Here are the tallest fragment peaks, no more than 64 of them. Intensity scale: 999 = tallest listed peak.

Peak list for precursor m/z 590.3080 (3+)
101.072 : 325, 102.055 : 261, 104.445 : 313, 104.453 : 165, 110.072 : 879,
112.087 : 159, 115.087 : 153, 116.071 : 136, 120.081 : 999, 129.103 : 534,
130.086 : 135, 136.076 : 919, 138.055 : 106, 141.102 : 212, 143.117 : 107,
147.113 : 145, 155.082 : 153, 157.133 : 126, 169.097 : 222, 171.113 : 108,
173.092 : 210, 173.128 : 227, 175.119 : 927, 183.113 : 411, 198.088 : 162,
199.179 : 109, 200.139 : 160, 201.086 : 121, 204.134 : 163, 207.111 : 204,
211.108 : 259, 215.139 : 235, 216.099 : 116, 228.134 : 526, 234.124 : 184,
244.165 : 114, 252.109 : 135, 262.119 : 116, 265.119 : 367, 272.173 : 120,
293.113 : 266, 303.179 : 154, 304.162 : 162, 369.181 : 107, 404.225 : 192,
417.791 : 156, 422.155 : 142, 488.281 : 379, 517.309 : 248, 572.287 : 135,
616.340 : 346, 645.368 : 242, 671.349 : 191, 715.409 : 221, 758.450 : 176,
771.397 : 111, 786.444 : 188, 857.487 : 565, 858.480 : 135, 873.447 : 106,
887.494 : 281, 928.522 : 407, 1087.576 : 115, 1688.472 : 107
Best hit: LNFSQNHAAAVQAIER, probability 0.99
PTMs: none | Molecular formula: C76H121N25O24 | Share of listed intensity explained: 43% | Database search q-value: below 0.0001 | Observed mass: 1767.902 Da
Peak annotations: 101.072 -> immonium Q, 102.055 -> immonium E, 110.072 -> immonium H, 112.087 -> immonium R-NH3, 120.081 -> immonium F, 175.119 -> y1, 200.139 -> a2, 211.108 -> b2-NH3, 228.134 -> b2, 304.162 -> y2, 488.281 -> y4, 572.287 -> b5-H2O, 616.340 -> y5, 715.409 -> y6, 771.397 -> y14²⁺, 786.444 -> y7, 857.487 -> y8, 928.522 -> y9
Apparently also in the isolation window: YEELQITAGR/2 at m/z 590.31, with 293.113 -> b2, 303.179 -> y3, 404.225 -> y4, 422.155 -> b3, 517.309 -> y5, 645.368 -> y6, 758.450 -> y7, 887.494 -> y8

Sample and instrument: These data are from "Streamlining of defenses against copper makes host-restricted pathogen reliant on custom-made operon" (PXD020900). Origin (species): Bordetella bronchiseptica. Sample details: material: cells; medium: Stainer-Scholte medium. The protease used was trypsin. Spectrometer: Q Exactive.